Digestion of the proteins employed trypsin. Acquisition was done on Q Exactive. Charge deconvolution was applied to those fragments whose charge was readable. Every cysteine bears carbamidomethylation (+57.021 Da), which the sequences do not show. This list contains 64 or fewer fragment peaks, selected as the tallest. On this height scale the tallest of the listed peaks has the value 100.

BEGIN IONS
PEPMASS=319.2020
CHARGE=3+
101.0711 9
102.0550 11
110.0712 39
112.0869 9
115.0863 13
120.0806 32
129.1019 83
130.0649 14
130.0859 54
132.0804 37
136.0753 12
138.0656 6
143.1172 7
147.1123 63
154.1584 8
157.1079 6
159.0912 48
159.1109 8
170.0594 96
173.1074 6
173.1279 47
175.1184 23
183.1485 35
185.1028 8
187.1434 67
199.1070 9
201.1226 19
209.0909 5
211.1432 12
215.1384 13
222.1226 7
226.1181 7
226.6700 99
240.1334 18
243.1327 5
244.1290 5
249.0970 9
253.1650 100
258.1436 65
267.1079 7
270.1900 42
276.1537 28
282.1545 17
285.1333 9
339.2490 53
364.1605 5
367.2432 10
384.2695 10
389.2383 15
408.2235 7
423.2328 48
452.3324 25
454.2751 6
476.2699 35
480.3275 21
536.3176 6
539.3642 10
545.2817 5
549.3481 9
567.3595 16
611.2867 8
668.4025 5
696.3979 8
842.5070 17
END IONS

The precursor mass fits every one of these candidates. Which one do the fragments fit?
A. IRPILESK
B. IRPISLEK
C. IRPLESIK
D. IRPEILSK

B, sequence IRPISLEK. Match counts for b and y ions: 6 for A, 9 for B, 7 for C and 4 for D.

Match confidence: near certain, 99%
Interpreted peaks: 102.0550 = Imm-E, 112.0869 = Imm-R-NH3, 129.1019 = y1-H2O, 130.0859 = y1-NH3, 147.1123 = y1, 175.1184 = b3-H2O^2, 253.1650 = b2-NH3, 258.1436 = y2-H2O, 270.1900 = b2, 276.1537 = y2, 339.2490 = a3, 367.2432 = b3, 389.2383 = y3, 452.3324 = a4, 454.2751 = RPIS internal, 476.2699 = y4, 480.3275 = b4, 539.3642 = a5, 549.3481 = b5-H2O, 567.3595 = b5, 842.5070 = y7